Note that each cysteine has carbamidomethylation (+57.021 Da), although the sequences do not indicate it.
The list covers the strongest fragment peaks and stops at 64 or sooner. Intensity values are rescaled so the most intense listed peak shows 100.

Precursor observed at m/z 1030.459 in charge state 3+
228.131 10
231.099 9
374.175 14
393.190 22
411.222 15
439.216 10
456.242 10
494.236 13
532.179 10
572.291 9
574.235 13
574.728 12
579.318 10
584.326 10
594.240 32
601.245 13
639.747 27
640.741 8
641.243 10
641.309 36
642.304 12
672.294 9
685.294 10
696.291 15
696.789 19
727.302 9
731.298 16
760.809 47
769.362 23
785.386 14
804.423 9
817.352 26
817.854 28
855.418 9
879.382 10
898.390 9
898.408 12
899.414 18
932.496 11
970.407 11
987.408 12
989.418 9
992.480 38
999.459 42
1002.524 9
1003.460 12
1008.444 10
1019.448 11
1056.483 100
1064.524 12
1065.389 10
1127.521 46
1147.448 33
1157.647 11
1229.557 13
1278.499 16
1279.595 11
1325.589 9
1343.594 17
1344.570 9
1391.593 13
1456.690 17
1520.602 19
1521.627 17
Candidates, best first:
#1 QVEVDCQQCMLEILDTAGTEQFTAM[+15.9949]R	99%
Modified residues: oxidation on M25 | Bond coverage: 18 of 25
Peak labels: 228.13 b2, 231.10 TE internal, 374.18 MLE internal, 393.19 y3, 439.22 b4-NH3, 456.24 b4, 494.24 y4, 532.18 DCQQ internal, 641.31 y5, 672.29 y12 2+, 731.30 b6, 769.36 y6, 785.39 y14 2+, 898.41 y7, 970.41 b8-NH3, 987.41 b8, 992.48 y9-CH4SO, 999.46 y8, 1056.48 y9, 1127.52 y10, 1147.45 b9, 1278.50 b10, 1279.60 y12-CH4SO, 1325.59 y12-H2O, 1343.59 y12, 1391.59 b11, 1456.69 y13, 1520.60 b12

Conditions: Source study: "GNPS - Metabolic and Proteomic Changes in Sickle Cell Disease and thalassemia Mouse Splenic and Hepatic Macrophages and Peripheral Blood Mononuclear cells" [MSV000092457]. The sample was prepared from Mus musculus. Sample conditions: material: spleen macrophages; health: beta-thalassemia; genotype: Hbbth3/+ (heterozygous beta1/beta2 globin deletion). The peptides result from digestion with trypsin. Note that the instrument was timsTOF Pro 2.